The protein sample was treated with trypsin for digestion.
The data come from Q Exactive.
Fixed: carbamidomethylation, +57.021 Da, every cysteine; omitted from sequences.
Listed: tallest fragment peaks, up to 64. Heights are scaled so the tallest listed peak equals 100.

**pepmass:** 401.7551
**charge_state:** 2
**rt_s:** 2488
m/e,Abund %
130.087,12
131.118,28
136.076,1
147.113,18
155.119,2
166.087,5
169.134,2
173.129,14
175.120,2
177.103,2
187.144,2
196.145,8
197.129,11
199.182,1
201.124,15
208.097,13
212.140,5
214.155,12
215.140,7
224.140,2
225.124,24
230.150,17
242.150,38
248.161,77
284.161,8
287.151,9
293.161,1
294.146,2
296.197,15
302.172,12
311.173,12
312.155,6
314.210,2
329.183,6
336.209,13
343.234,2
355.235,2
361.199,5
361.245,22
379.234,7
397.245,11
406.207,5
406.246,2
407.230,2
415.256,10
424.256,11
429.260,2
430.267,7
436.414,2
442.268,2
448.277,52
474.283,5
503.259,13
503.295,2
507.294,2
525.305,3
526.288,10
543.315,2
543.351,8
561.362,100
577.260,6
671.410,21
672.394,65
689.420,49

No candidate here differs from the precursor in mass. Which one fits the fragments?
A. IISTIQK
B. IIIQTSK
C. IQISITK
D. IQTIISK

Answer: C (IQISITK).

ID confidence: firm, 99%
Annotation:
147.11 y1
248.16 y2
361.25 y3
448.28 y4
561.36 y5
689.42 y6
242.15 b2
355.24 b3
442.27 b4
130.09 y1-NH3
230.15 y2-H2O
343.23 y3-H2O
430.27 y4-H2O
543.35 y5-H2O
671.41 y6-H2O
672.39 y6-NH3
336.21 y6-H2O++
224.14 b2-H2O
225.12 b2-NH3
424.26 b4-H2O
214.16 a2
173.13 internal-IS-CO
187.14 internal-IT-CO
197.13 internal-IT-H2O
201.12 internal-IS
215.14 internal-IT
284.16 internal-SIT-H2O
296.20 internal-ISI-H2O
302.17 internal-SIT
311.17 internal-QIS-H2O
314.21 internal-ISI
329.18 internal-QIS
415.26 internal-ISIT